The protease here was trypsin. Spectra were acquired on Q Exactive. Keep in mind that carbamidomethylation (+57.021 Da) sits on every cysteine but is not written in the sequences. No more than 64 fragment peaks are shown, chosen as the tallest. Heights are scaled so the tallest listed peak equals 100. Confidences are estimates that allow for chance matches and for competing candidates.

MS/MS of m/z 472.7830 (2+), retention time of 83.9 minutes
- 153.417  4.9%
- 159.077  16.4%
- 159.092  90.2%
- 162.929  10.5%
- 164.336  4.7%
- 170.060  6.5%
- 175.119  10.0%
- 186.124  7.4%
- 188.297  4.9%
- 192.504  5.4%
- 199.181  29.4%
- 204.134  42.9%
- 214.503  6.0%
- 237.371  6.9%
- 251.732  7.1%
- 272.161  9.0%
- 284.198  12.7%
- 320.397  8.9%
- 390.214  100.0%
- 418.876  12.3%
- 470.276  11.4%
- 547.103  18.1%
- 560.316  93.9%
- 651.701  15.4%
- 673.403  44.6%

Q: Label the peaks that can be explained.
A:
204.134  y2
390.214  y3
560.316  y5
673.403  y6
159.077  b2
272.161  b3
186.124  y2-H2O
284.198  internal IIG
470.276  internal IGLW
159.092  imm W

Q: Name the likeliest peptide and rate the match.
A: SAIIGLWGK, almost certain

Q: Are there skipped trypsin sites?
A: None present.